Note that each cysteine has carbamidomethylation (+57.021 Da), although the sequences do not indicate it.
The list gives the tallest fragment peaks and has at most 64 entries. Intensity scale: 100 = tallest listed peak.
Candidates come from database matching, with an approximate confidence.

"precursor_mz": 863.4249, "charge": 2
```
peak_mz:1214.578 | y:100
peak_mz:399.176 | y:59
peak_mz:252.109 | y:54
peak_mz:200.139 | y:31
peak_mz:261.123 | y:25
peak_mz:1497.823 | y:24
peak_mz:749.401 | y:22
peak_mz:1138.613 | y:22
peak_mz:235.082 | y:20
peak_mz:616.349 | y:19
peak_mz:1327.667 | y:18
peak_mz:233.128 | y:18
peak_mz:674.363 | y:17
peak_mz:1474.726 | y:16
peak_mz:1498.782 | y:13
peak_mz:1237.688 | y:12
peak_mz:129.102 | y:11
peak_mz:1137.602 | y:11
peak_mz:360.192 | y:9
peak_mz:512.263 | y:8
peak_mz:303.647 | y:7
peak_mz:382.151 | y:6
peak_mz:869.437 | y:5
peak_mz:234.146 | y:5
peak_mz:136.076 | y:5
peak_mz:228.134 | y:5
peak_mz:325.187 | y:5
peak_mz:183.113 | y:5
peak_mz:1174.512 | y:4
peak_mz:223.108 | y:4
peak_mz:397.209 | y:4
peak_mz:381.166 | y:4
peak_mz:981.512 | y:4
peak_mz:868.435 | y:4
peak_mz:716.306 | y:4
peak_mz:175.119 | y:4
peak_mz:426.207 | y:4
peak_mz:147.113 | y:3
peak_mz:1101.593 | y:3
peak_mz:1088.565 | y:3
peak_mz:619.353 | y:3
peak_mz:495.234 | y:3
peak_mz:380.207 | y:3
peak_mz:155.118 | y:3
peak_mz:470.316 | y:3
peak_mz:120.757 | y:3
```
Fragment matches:
| m/z | ion |
|---|---|
| 175.119 | y(1) +R |
| 674.363 | y(5) |
| 495.234 | y(8)^2 +AED |
| 1214.578 | y(10) +PQ |
| 1327.667 | y(11) +I |
| 1474.726 | y(12) +F |
| 252.109 | b(2) +NH |
| 399.176 | b(3) +F |
| 512.263 | b(4) +I |
| 235.082 | b(2)-17 |
| 381.166 | b(3)-18 |
| 382.151 | b(3)-17 |
Peptide matches:
#1 NHFIPQAEDWEALR, good
Formula: C78H112N22O23
Error: +4.7 ppm
Cleavages seen: 6 of 13
Organism: Streptococcus mutans
Precursor neutral mass: 1724.835 Da
Stretches of unproven order: N1-H2, P5-Q6, A7-D9, W10-L13

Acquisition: Taxon: Streptococcus mutans serotype C. Digestion protease: trypsin. Spectra were acquired on Q Exactive HF.